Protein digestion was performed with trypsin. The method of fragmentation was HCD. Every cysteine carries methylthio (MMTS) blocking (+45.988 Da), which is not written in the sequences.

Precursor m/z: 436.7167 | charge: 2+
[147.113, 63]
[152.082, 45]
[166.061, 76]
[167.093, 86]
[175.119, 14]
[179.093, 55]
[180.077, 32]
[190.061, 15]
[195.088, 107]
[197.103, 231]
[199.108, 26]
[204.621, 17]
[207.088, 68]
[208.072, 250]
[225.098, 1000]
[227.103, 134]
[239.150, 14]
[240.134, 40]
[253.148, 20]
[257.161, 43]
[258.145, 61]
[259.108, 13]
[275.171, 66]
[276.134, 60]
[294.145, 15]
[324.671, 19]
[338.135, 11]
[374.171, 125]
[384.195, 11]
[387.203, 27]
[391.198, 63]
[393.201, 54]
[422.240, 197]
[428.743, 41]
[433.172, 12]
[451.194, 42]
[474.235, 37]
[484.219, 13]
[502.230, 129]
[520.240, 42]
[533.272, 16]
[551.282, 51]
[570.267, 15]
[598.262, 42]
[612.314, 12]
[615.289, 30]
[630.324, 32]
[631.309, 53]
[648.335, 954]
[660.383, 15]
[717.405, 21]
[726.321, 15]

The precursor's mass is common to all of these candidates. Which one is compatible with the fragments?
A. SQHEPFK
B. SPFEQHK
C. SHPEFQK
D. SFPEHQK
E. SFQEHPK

It is C, SHPEFQK. Ion types: b and y; matched: 3 for A, 3 for B, 11 for C, 5 for D and 3 for E.

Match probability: 99%
Peak identities: 147.113 y1 | 197.103 a2 | 199.108 internal-PE-CO | 207.088 b2-H2O | 225.098 b2 | 227.103 internal-PE | 257.161 y2-H2O | 258.145 y2-NH3 | 275.171 y2 | 276.134 internal-FQ | 324.671 y5++ | 374.171 internal-PEF | 384.195 y6-H2O++ | 393.201 y6++ | 422.240 y3 | 451.194 b4 | 502.230 internal-PEFQ | 533.272 y4-H2O | 551.282 y4 | 570.267 a5 | 598.262 b5 | 630.324 y5-H2O | 631.309 y5-NH3 | 648.335 y5 | 726.321 b6